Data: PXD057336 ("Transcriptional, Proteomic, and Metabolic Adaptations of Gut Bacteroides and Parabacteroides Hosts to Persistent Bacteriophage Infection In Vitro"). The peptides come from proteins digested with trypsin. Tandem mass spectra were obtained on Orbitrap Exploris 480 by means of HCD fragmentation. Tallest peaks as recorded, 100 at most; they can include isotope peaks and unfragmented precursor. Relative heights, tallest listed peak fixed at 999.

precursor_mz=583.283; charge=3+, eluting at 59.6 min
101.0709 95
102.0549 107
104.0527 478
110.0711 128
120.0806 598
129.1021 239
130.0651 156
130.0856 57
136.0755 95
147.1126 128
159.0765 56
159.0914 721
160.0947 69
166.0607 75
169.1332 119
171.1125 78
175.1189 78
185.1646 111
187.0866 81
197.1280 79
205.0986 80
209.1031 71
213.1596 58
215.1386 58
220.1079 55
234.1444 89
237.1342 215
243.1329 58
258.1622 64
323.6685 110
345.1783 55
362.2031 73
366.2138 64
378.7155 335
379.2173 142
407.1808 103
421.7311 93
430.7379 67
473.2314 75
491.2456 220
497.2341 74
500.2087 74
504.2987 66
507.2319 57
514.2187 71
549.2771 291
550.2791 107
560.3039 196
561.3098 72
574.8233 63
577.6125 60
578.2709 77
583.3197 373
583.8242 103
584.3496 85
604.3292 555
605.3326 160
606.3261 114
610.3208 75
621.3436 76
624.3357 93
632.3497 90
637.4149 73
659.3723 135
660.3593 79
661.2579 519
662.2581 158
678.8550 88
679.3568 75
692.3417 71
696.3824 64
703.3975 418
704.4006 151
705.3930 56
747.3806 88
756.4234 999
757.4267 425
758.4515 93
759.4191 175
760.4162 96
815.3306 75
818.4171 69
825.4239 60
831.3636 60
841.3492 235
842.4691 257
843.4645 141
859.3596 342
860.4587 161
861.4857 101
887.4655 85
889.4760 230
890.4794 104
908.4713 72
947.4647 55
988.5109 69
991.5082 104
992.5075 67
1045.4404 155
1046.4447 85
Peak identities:
m/z 147.1126: y1
m/z 234.1444: y2
m/z 362.2031: y3
m/z 491.2456: y4
m/z 604.3292: y5
m/z 703.3975: y6
m/z 889.4760: y7
m/z 661.2579: b5
m/z 859.3596: b7
m/z 1045.4404: b8
m/z 129.1021: y1-H2O
m/z 130.0856: y1-NH3
m/z 345.1783: y3-NH3
m/z 473.2314: y4-H2O
m/z 841.3492: b7-H2O
m/z 514.2187: b8-H2O++
m/z 831.3636: a7
m/z 101.0709: immonium Q
m/z 102.0549: immonium E
m/z 104.0527: immonium M
m/z 159.0914: immonium W
m/z 160.0947: immonium W M+1
m/z 605.3326: y5 M+1
m/z 662.2581: b5 M+1
m/z 704.4006: y6 M+1
m/z 890.4794: y7 M+1
m/z 1046.4447: b8 M+1
Proposed peptides:
1) MREEDPTWVIEQSK [0.99]
Formula: C75H118N20O26S; Share of listed intensity explained: 38%; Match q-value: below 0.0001; Measured neutral mass: 1746.827 Da; Order taken from the database: M1-D5, P6-T7
Probable co-eluting peptide: VHPTGGPITMPVGDQIK [z=3] - b2 237.1342, b6 549.2771, y5 560.3039, y6 659.3723, y7 756.4234, b8 759.4191, b9 860.4587, y8 887.4655, y9 988.5109, b10 991.5082